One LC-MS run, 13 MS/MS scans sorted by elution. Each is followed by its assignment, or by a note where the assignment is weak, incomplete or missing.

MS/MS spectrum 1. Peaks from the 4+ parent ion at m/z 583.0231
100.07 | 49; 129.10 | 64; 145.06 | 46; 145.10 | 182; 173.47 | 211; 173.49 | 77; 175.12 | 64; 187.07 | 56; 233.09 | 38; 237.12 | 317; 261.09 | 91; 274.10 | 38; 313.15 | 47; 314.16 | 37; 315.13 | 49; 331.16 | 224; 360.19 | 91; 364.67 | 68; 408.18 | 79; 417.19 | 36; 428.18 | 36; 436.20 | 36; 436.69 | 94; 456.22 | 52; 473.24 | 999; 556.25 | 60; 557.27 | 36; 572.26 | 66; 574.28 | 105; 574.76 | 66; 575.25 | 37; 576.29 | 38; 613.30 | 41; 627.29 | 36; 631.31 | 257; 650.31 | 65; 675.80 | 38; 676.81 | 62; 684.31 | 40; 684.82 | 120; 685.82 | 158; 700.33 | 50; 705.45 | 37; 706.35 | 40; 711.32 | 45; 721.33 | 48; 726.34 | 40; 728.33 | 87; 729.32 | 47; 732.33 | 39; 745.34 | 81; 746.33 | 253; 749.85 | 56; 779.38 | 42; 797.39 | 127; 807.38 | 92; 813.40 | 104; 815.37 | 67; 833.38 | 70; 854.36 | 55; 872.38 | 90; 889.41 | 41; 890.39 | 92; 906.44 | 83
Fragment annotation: no ion series assigned
Peptide: unidentified

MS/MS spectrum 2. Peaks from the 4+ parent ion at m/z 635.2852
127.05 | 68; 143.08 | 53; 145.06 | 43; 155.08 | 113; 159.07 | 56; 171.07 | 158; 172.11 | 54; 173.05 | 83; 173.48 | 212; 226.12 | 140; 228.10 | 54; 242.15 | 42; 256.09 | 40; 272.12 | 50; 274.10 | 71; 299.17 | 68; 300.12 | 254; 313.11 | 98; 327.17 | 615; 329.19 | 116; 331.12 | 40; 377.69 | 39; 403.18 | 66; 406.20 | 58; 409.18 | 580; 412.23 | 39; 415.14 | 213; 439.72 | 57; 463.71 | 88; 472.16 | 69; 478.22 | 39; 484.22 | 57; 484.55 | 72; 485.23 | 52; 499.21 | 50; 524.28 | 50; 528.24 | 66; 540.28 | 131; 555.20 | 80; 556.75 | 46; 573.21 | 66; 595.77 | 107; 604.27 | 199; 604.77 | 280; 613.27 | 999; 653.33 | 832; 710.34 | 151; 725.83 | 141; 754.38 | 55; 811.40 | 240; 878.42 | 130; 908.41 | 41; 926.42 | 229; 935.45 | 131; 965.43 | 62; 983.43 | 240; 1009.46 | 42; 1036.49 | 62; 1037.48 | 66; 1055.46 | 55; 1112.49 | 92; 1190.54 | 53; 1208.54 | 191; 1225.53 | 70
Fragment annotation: no ion series assigned
Peptide: unknown

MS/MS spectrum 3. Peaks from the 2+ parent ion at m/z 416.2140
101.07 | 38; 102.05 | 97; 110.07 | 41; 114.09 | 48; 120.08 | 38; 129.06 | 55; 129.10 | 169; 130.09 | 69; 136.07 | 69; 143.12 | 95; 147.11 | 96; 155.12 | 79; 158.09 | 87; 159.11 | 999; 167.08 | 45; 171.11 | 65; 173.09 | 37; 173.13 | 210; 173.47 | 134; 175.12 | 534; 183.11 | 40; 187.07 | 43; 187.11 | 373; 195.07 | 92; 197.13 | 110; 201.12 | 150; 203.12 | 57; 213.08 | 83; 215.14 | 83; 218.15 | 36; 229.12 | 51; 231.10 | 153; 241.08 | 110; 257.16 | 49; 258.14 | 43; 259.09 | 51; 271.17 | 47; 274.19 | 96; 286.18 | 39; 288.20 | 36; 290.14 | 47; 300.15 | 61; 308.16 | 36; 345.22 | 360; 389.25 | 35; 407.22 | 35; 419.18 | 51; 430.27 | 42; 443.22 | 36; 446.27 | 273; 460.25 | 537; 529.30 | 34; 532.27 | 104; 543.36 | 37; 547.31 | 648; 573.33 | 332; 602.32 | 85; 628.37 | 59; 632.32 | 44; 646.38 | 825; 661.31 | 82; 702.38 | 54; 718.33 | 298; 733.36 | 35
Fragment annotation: 175.12 y1+ | 718.33 y6+ | 532.27 y4+ | 102.05 immonium E | 143.12 a2+ | 158.09 y1-NH3+ | 661.31 y5+ | 171.11 b2+ | 300.15 b3+ | 419.18 y3+ | 290.14 y2+
Peptide: LGELEDR (confidence 0.90) / EELDAVR (confidence 0.05)
From protein: Vesicle-associated membrane protein 5 (H4Q32_002998, A0ABQ8MPI7); Taxon: Labeo rohita; Order taken from the database: none
Probably co-isolated: SVVTGTIR/2 at m/z 416.75, with 187.11 b2+ | 286.18 b3+ | 288.20 y2+ | 389.25 y3+ | 446.27 y4+ | 547.31 y5+ | 646.38 y6+

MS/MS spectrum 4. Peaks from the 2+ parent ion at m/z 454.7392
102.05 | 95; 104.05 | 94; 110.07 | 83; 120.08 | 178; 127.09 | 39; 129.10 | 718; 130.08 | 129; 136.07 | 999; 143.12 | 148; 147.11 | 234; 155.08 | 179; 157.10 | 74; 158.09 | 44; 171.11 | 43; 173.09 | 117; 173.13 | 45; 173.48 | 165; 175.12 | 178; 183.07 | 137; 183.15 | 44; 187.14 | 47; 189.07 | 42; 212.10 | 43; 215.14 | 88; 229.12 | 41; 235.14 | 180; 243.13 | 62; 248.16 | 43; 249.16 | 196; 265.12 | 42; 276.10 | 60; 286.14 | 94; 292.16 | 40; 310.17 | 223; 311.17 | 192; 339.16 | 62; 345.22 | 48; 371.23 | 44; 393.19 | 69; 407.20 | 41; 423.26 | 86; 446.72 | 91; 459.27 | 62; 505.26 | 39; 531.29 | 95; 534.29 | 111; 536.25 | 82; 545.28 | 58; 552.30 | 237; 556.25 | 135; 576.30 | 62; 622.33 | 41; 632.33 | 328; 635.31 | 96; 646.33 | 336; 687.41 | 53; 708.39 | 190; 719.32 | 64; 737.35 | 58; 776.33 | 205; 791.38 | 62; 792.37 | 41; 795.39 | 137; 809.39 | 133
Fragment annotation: 136.07 immonium Y | 129.10 y1-H2O+ | 552.30 y4+ | 147.11 y1+ | 310.17 y2+ | 708.39 y6+ | 183.07 b2-H2O+ | 130.08 y1-NH3+ | 173.09 a2+ | 534.29 y4-H2O+ | 102.05 a1+ | 286.14 int. GVE | 423.26 y3+ | 339.16 b4-H2O+ | 292.16 y2-H2O+
Peptide: EAGVELYK (confidence 0.95)
Order taken from the database: E1-A2, G3-V4

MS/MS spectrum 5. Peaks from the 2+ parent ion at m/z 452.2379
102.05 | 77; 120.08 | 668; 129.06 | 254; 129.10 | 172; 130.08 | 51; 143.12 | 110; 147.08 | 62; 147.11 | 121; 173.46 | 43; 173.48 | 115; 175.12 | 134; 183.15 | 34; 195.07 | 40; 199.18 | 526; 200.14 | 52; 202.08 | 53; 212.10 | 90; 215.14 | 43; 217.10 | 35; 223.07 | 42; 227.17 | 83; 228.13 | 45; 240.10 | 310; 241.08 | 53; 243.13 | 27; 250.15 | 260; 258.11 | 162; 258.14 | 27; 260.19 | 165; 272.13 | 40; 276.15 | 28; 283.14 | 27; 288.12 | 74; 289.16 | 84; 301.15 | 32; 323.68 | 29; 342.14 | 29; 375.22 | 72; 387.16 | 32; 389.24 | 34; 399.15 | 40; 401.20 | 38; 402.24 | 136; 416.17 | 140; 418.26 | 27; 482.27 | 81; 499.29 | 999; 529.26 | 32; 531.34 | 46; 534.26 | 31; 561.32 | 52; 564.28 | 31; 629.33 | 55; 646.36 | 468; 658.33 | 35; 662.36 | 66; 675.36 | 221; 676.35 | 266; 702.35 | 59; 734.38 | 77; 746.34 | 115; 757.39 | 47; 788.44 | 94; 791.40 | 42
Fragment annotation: 499.29 y4+ | 120.08 immonium F | 646.36 y5+ | 240.10 b2-H2O+ | 250.15 y4++ | 258.11 b2+ | 402.24 y3+ | 175.12 y1+ | 289.16 y2+ | 482.27 y4-NH3+ | 102.05 a1+ | 629.33 y5-NH3+ | 241.08 b2-NH3+ | 200.14 int. LN-CO | 757.39 y6-NH3+ | 228.13 int. LN | 272.13 y2-NH3+ | 387.16 b3-H2O+ | 323.68 y5++
Peptide: EQFPLNR (confidence 0.85)
From protein: Collagen alpha-6(VI) chain (H4Q32_017381, A0ABQ8LZM1); Taxon: Labeo rohita; Order taken from the database: E1-Q2
Probably co-isolated: IINSVDIK/2 at m/z 451.27, with 147.11 y1+ | 227.17 b2+ | 260.19 y2+ | 375.22 y3+ | 561.32 y5+ | 675.36 y6+ | 788.44 y7+

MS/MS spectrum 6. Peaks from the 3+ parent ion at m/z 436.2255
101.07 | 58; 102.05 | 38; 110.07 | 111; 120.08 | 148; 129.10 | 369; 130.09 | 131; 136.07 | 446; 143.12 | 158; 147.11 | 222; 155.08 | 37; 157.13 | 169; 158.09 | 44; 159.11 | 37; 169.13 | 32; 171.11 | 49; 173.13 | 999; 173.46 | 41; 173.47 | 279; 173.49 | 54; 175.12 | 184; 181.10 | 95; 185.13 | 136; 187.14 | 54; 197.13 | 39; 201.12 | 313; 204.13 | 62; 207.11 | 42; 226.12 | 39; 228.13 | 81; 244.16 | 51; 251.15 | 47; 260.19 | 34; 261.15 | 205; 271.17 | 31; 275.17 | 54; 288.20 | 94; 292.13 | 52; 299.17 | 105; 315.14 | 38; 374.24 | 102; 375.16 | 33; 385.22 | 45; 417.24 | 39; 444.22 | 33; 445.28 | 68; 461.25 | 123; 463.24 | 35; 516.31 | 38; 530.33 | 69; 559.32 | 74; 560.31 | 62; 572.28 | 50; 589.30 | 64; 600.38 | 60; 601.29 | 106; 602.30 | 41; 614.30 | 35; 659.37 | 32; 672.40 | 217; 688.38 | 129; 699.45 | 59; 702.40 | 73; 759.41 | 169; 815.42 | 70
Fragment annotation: no ion series assigned
Peptide: no confident match

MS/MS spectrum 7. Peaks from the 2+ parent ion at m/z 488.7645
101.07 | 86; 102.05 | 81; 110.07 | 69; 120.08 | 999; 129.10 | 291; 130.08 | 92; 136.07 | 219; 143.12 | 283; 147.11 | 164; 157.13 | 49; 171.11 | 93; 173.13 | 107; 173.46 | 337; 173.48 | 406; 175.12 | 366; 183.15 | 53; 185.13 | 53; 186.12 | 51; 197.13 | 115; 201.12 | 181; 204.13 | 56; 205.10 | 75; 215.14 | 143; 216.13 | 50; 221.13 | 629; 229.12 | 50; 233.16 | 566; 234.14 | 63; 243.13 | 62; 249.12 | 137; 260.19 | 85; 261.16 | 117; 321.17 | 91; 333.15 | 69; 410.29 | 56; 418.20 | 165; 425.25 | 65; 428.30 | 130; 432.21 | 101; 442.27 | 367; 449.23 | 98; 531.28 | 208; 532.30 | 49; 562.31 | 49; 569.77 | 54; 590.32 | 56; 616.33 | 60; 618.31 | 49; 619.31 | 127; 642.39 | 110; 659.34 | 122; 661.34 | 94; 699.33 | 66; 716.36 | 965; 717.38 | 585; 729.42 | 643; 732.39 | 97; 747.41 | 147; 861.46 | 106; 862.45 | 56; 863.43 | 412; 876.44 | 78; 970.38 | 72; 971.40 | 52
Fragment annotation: 120.08 immonium F | 716.36 y7+ | 233.16 a2+ | 863.43 y8+ | 175.12 y1+ | 531.28 y5+ | 418.20 y4+ | 659.34 y6+ | 261.16 b2+ | 101.07 immonium Q | 102.05 immonium E | 333.15 int. FGQ | 616.33 b6+
Peptide: IFGQLGGER (confidence 0.98)
Order taken from the database: G7-E8
Probably co-isolated: TFSSIPVAR/2 at m/z 489.27, with 249.12 b2+ | 442.27 y4+ | 642.39 y6+ | 729.42 y7+ | 732.39 b7+

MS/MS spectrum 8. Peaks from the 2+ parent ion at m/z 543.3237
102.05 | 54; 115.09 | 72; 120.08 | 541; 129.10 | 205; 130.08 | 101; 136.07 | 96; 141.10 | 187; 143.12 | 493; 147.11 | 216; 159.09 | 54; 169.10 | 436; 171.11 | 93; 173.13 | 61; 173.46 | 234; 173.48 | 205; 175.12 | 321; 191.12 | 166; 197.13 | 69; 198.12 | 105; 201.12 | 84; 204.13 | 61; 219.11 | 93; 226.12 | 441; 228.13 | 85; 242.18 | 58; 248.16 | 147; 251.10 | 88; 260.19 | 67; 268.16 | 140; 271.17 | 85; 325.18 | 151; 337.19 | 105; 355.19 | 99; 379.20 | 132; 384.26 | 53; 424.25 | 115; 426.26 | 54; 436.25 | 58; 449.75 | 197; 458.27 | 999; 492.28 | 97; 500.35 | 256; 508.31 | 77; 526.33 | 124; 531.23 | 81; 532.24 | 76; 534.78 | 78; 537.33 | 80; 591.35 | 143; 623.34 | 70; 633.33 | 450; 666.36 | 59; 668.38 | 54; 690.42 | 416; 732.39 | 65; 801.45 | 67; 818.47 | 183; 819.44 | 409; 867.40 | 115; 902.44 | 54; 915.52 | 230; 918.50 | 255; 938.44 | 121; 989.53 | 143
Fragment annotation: 458.27 y8++ | 143.12 a2+ | 690.42 y6+ | 915.52 y8+ | 147.11 y1+ | 129.10 y1-H2O+ | 449.75 y8-NH3++ | 818.47 y7+ | 325.18 int. PQV | 248.16 y2+ | 591.35 y5+ | 268.16 b3+ | 379.20 y3+ | 424.25 int. PQVV | 130.08 y1-NH3+ | 492.28 y4+ | 171.11 b2+ | 537.33 int. PQVVI | 801.45 y7-NH3+ | 668.38 int. PQVVIM
Peptide: GIPQVVIMTK (confidence 0.95)
Order taken from the database: G1-I2

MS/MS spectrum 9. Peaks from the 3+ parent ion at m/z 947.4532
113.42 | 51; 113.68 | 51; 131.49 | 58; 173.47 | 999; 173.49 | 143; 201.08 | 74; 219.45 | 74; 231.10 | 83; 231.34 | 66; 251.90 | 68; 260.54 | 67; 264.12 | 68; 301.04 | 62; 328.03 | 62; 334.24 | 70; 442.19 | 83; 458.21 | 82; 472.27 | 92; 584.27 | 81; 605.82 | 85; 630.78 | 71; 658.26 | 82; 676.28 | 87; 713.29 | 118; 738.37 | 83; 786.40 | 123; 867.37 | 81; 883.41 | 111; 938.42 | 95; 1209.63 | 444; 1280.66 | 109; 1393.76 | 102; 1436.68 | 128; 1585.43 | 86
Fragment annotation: 1209.63 y11+ | 786.40 y7+ | 472.27 y4+ | 231.10 b2+ | 442.19 b4-H2O+ | 658.26 b6-H2O+
Peptide: TETQSEPTQDAAEATAPLNVANEPEVK (confidence 0.60)

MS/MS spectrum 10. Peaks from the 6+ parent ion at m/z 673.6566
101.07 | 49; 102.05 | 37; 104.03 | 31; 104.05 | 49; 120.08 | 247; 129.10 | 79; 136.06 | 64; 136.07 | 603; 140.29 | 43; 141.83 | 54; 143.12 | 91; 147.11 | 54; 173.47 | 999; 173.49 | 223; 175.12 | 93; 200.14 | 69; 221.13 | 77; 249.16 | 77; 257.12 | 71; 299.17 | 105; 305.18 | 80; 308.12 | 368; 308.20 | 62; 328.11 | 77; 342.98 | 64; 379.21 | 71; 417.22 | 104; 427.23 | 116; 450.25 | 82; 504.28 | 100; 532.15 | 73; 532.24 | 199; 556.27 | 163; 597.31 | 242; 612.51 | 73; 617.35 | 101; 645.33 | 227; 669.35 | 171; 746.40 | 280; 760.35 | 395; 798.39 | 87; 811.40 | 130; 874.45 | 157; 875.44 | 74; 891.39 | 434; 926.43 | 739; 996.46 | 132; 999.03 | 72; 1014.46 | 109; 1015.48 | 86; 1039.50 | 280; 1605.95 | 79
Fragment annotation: no ion series assigned
Peptide: none found

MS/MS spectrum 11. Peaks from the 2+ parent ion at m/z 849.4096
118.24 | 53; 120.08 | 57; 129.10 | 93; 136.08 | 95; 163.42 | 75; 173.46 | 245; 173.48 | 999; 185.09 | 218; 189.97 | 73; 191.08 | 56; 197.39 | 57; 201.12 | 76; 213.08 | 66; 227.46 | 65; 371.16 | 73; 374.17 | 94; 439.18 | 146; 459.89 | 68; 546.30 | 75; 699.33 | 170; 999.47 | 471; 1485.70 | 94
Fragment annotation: 999.47 y9+ | 185.09 a2+ | 699.33 b6+ | 439.18 b4+ | 136.08 immonium Y | 374.17 int. PEF | 1485.70 y13+ | 129.10 y1-H2O+ | 213.08 b2+ | 120.08 immonium F
Peptide: DPPEFIPSAFTEYGK (confidence 0.60)

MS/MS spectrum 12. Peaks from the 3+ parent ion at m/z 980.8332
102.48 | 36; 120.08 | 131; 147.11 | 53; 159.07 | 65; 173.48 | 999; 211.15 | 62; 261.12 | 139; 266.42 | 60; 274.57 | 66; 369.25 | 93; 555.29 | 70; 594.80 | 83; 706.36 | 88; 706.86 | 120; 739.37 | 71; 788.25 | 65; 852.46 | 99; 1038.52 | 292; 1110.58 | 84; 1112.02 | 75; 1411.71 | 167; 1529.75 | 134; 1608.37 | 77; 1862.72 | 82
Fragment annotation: 1038.52 y9+ | 1411.71 y12+ | 1529.75 b14+ | 120.08 immonium F | 852.46 y7+ | 369.25 b3+ | 706.36 y12++ | 739.37 y6+ | 555.29 b10++ | 147.11 y1+
Peptide: VIRPLDQTDAFDASPYIADLFAC(+57.02)TIK (confidence 0.60)

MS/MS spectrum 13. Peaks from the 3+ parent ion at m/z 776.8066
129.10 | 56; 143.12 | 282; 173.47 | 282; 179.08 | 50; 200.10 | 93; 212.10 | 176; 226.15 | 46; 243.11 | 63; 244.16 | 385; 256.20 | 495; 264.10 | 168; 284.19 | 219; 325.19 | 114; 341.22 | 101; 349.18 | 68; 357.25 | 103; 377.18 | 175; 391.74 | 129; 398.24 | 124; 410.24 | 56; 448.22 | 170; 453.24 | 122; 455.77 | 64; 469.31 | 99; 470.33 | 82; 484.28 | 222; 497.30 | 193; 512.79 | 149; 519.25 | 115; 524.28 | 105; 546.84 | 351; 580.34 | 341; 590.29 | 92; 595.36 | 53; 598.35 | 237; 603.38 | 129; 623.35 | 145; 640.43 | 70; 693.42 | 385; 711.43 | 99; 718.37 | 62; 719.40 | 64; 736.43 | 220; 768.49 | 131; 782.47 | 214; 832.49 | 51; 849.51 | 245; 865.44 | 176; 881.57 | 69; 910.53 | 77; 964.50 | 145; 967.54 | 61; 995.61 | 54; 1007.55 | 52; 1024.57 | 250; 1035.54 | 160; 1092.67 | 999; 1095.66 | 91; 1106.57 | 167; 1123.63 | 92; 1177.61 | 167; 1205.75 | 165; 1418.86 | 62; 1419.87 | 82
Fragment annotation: no ion series assigned
Peptide: no reliable match

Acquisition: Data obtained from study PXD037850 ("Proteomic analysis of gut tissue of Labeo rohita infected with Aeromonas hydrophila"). Origin (species): Labeo rohita. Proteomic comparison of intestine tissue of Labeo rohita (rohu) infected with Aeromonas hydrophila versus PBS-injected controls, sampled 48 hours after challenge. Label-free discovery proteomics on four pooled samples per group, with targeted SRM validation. Sample conditions: material: intestine tissue; treatment: vehicle (PBS injection); time: 48 hours post infection. Enzymatic digestion was performed using trypsin. The measurements used Orbitrap Fusion as the mass spectrometer and HCD for fragmentation.